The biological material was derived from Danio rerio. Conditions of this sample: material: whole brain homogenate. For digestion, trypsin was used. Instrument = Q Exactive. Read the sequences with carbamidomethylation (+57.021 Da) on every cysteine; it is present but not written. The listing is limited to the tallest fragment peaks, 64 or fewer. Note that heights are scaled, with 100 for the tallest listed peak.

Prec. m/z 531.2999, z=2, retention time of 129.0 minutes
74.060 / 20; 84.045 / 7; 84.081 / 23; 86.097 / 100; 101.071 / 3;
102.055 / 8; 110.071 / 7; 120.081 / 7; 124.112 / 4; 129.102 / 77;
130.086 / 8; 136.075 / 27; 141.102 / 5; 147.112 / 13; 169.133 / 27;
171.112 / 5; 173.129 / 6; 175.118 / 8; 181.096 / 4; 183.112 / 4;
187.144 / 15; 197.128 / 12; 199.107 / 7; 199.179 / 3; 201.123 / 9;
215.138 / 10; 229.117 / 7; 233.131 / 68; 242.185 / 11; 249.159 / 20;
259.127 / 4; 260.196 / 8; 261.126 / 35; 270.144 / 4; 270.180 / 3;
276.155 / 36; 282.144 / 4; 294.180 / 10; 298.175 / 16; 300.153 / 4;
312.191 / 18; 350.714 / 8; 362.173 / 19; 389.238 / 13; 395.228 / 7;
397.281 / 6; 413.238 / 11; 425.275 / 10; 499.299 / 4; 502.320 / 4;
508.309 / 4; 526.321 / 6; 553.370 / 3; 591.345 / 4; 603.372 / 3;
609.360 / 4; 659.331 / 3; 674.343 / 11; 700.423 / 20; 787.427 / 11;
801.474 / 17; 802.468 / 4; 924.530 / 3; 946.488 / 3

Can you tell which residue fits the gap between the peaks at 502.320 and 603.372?
Peak-to-peak difference 101.052; matches threonine (T), residue mass 101.048.

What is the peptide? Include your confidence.
M(ox)ITPTIIKE
Est. probability: 0.99

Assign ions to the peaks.
74.060: T immonium; 84.045: E-H2O immonium; 84.081: K-NH3 immonium; 86.097: L/I immonium; 102.055: E immonium; 197.128: b(2)-CH4SO; 233.131: a(2); 259.127: y(2)-NH3; 261.126: b(2); 276.155: y(2); 282.144: int(TPT-H2O); 294.180: int(ITP-H2O); 298.175: b(3)-CH4SO; 300.153: int(TPT); 312.191: int(ITP); 350.714: y(6) 2+; 362.173: b(3); 389.238: y(3); 395.228: b(4)-CH4SO; 413.238: int(ITPT); 425.275: int(PTII); 499.299: precursor-CH4SO 2+; 502.320: y(4); 553.370: int(PTIIK); 603.372: y(5); 609.360: b(6)-CH4SO; 700.423: y(6); 801.474: y(7)

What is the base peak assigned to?
m/z 86.097 corresponds to L/I immonium, i.e. the immonium ion of leucine or isoleucine.

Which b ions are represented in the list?
b2 and b3.

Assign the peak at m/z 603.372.
That's y(5) at m/z 603.372, in other words the last 5 residues (TIIKE), charge 1+.